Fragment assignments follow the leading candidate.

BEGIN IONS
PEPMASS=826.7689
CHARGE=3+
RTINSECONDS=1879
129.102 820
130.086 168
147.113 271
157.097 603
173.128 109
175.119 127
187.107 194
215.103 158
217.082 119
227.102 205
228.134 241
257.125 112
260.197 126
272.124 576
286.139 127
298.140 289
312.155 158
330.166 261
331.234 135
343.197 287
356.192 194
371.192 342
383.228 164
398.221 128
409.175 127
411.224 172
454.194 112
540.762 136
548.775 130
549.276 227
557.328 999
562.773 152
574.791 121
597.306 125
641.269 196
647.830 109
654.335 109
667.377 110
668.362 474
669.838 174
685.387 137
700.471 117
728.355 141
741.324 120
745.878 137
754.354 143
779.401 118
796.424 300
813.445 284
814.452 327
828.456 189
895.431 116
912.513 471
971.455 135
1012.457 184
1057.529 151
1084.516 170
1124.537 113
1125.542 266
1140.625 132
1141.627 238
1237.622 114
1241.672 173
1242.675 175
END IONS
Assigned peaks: 147.113 is y1, 260.197 is y2, 331.234 is y3, 557.328 is y5, 685.387 is y6, 343.197 is y6++, 813.445 is y7, 912.513 is y8, 1140.625 is y10, 1241.672 is y11, 157.097 is b2, 272.124 is b3, 371.192 is b4, 1124.537 is b10, 562.773 is b10++, 1237.622 is b11, 669.838 is b12++, 130.086 is y1-NH3, 667.377 is y6-H2O, 668.362 is y6-NH3, 796.424 is y7-NH3, 398.221 is y7-H2O++, 129.102 is a2, 187.107 is internal VD-CO, 215.103 is internal VD, 217.082 is internal TD, 227.102 is internal PE, 228.134 is internal NL, 257.125 is internal QQ, 298.140 is internal PEA, 312.155 is internal LTD-H2O, 330.166 is internal LTD, 356.192 is internal VQQ, 411.224 is internal PEAL, 1242.675 is y11 13C
Ranking: {"GVDVLEM(ox)HNLLTDIVQQPEALK": "99%"}
PTMs: oxidation on M7
Chemical formula: C108H180N28O36S
Monoisotopic mass: 2477.2836 Da
Matched intensity: 68%
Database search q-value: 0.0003

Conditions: Conditions of this sample: material: biological traces on historical clothing; extract: SDS-PAGE single band, trypsin digest. Digestion: trypsin. MS instrument: Orbitrap Astral.